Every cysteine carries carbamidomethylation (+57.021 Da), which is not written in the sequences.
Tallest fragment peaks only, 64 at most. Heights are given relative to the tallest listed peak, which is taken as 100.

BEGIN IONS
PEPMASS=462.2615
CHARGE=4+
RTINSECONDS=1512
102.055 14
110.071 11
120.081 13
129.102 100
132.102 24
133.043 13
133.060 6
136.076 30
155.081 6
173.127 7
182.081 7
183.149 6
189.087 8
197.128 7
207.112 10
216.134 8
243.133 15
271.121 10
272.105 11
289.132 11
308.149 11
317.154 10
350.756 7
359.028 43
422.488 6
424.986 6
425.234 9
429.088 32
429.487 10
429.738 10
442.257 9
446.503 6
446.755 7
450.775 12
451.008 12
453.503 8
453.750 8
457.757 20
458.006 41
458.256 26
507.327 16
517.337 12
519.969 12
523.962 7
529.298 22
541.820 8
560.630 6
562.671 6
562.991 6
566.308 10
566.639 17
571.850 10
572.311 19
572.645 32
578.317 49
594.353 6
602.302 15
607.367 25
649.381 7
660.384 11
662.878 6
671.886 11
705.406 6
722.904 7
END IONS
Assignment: CKSKEAEIKRINKEL
Posterior probability: 99%
Modified residues: only the fixed ones
Calculated mass: 1845.0142 Da
Error: +1.4 ppm
Matched intensity: 39%
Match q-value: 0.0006
Observed mass: 1845.017 Da
Specificity: one end was not made by the enzyme
Peak identities:
immonium E: 102.055
y1: 132.102
a1: 133.043
y2-H2O: 243.133
b2-H2O: 271.121
b2-NH3: 272.105
b2: 289.132
b5-H2O^2: 308.149
b5^2: 317.154
precursor-H2O^4: 457.757
precursor-NH3^4: 458.006
precursor-NH3^4 isotope: 458.256
y8^2: 507.327
y13^3: 519.969
b13^3: 529.298
y14^3: 562.671
y9^2: 571.850
b14^3: 572.311
b14^3 isotope: 572.645
y10^2: 607.367
y11-H2O^2: 662.878
y11^2: 671.886

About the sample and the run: Organism: Homo sapiens. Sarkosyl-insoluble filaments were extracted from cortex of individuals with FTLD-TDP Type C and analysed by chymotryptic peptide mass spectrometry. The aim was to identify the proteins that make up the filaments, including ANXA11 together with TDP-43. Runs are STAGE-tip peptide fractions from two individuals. Sample conditions: material: prefrontal cortex, sarkosyl-insoluble filament extract; clinical group: FTLD-TDP type C; extract: sarkosyl-insoluble, chymotrypsin digest; fraction: 3. enzyme=chymotrypsin. Which instrument and fragmentation? Q Exactive Plus and HCD.